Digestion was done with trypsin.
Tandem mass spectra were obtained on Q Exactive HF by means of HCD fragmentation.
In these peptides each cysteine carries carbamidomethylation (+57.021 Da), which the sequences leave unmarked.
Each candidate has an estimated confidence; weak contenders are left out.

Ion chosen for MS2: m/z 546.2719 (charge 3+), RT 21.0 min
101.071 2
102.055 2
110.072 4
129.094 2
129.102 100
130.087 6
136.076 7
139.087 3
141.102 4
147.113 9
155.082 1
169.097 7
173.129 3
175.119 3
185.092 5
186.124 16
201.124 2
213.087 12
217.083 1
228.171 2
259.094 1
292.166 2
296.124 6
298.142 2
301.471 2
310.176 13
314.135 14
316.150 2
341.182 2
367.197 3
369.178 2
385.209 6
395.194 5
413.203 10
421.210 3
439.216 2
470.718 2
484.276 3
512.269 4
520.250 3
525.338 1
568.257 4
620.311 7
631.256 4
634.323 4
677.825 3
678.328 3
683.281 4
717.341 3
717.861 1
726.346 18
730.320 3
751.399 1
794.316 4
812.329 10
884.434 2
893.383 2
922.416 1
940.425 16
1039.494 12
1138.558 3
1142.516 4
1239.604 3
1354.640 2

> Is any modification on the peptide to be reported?
No, none to report.

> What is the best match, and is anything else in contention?
GKPDTVVKEDEEYK, almost certain, 99%

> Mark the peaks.
129.102 y1-18
726.346 y12^2+
940.425 y7
186.124 b2
314.135 internal PDT
310.176 y2
1039.494 y8
213.087 internal PD
812.329 y6
413.203 internal PDTV
147.113 y1
136.076 Y immonium
169.097 b2-17
620.311 y10^2+
130.087 y1-17
296.124 internal PDT-18
185.092 internal PD-28
794.316 y6-18
683.281 y5
568.257 y4
512.269 internal PDTVV
1138.558 y9
1239.604 y10
717.341 y12-18^2+
678.328 y11^2+ M+1
173.129 internal TV-28
520.250 y8^2+
421.210 y3-18
677.825 y11^2+
201.124 internal TV
292.166 y2-18
470.718 y7^2+
316.150 internal DTV
1354.640 y11
439.216 y3
228.171 internal VK
341.182 internal KPD
102.055 E immonium
217.083 internal DT
259.094 internal EE
922.416 y7-18

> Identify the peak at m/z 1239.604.
The identity of the m/z 1239.604 peak is y10: the last 10 residues (TVVKEDEEYK), charge 1+.

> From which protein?
Acetyl-CoA acetyltransferase, mitochondrial (ACAT1, A0A4X1UYA3), residues 291 to 304.

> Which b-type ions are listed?
b2.